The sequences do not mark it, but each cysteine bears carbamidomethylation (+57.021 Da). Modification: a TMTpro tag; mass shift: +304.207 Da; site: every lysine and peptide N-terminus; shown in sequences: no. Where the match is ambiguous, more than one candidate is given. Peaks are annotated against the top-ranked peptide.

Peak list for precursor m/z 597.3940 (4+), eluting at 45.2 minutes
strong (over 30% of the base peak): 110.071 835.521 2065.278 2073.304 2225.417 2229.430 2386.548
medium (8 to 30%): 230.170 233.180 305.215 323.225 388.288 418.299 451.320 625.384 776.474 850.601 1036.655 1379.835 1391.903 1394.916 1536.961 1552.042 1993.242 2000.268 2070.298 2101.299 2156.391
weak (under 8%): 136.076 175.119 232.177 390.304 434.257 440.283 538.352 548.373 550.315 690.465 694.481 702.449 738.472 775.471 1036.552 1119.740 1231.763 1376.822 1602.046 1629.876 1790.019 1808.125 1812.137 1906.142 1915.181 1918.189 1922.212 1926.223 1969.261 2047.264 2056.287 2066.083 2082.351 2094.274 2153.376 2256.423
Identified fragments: 305.215 -> tag ion, 390.304 -> a1, 418.299 -> b1, 451.320 -> y1, 538.352 -> y2, 625.384 -> y3, 738.472 -> y4, 835.521 -> y5, 850.601 -> b2, 1119.740 -> b5, 1536.961 -> y9, 1552.042 -> b6, 1969.261 -> y10, 2386.548 -> prec
Ranked matches:
#1 LKPATKPLSSK, 99%
Modifications: only the fixed ones | Formula: C85[13C]28H196N18[15N]8O27 | Theoretical neutral mass: 2385.5465 Da | Error: +0.1 ppm | Intensity explained: 27% | Backbone bonds with an ion: 8 of 10 | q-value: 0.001 | Source protein: Microtubule-associated protein 1B (Map1b, P15205) | Peptide ends: one end was not made by the enzyme | Order not shown by the fragments: P3-T5

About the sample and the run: The biological material was derived from Rattus norvegicus. Digestion was done with trypsin. Recorded on Q Exactive HF.